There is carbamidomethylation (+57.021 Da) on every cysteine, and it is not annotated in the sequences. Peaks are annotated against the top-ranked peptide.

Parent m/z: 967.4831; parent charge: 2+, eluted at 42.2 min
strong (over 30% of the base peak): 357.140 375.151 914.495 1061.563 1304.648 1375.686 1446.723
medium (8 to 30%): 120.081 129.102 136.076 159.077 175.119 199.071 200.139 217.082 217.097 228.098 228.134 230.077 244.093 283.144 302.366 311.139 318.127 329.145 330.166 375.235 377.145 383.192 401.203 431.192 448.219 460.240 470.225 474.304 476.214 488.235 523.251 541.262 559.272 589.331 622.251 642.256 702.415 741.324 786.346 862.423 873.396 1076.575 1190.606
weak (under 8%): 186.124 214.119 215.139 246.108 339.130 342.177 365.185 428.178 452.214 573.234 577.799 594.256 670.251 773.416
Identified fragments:
  120.081 imm(F)
  159.077 b2
  175.119 y1
  199.071 int(SE-H2O)
  217.082 int(SE)
  228.098 b3-H2O
  244.093 int(NE)
  246.108 b3
  330.166 int(SEI)
  357.140 b4-H2O
  375.151 b4
  375.235 y3
  401.203 int(ASEI)
  460.240 a5
  470.225 b5-H2O
  474.304 y4
  488.235 b5
  541.262 b6-H2O
  559.272 b6
  589.331 y5
  702.415 y6
  873.396 b9
  914.495 y8
  1061.563 y9
  1190.606 y10
  1304.648 y11
  1375.686 y12
  1446.723 y13
Putative peptide: SASEIAANEFPDLDVSLR
P(correct): 0.99
Alternative assignments: nothing close
Chemical formula: C83H132N22O31 | Matched intensity: 60% | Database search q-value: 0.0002 | Specificity: one end was not made by the enzyme | Stretches of unproven order: S1-A2, P11-D12, S16-L17

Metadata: Organism of origin: Legionella pneumophila. For digestion, trypsin was used. Measured on Q Exactive (HCD).